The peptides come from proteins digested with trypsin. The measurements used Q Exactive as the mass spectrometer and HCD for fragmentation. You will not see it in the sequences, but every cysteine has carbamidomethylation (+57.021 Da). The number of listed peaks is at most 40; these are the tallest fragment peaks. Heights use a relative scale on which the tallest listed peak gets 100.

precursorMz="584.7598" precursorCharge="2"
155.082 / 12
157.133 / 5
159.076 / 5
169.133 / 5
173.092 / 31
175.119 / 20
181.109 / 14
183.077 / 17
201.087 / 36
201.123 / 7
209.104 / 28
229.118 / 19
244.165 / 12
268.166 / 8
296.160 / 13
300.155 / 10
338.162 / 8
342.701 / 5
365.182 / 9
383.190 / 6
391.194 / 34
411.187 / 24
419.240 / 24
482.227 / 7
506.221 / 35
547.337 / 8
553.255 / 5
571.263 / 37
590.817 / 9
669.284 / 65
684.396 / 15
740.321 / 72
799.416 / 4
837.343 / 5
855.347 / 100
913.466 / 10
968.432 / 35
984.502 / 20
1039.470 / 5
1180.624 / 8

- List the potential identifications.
  EALDAYDSER
P(correct): 0.99

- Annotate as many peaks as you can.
  a2 at 173.092 | y1 at 175.119 | b2-H2O at 183.077 | b2 at 201.087 | internal LD-CO at 201.123 | internal LD at 229.118 | b3-H2O at 296.160 | internal ALD at 300.155 | y3 at 391.194 | b4-H2O at 411.187 | b5-H2O at 482.227 | y4 at 506.221 | y5 at 669.284 | y6 at 740.321 | y7-H2O at 837.343 | y7 at 855.347 | y8 at 968.432 | y9 at 1039.470

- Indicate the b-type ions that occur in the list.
  b2.

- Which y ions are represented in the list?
  y1, y3, y4, y5, y6, y7, y8 and y9.

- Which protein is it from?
  Beta sliding clamp (dnaN, O67725), residues 321 to 330.

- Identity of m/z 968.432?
  That's y8 at m/z 968.432, in other words the last 8 residues (LDAYDSER), charge 1+.